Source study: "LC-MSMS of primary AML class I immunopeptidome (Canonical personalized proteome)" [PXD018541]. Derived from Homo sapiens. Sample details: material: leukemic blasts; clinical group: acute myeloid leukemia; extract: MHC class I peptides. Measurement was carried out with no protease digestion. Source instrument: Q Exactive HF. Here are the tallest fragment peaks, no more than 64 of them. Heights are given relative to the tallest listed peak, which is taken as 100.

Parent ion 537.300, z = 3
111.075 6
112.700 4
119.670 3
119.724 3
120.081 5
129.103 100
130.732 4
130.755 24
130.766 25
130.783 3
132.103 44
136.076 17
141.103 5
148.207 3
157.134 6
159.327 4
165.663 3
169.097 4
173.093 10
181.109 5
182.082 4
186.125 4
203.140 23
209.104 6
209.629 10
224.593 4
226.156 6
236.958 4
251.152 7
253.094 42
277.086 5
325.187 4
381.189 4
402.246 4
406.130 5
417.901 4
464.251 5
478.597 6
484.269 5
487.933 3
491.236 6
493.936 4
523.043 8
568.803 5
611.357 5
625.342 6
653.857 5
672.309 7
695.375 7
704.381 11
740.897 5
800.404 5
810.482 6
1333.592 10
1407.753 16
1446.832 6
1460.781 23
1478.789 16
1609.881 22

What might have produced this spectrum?
- HDKQYKKAHLGTAL	99%

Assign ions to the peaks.
y1 at 132.10, y2 at 203.14, y6 at 611.36, y8 at 810.48, b2 at 253.09, b3 at 381.19, b5 at 672.31, b6 at 800.40, b9^2 at 568.80, b10^2 at 625.34, b11^2 at 653.86, b12 at 1407.75, b12^2 at 704.38, b13 at 1478.79, b4-18 at 491.24, b12-18^2 at 695.38, b13-18 at 1460.78, p at 1609.88, int(TA) at 173.09, int(AH-28) at 181.11, int(AH) at 209.10, int(HL) at 251.15, immonium Y at 136.08

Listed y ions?
y1, y2, y6 and y8.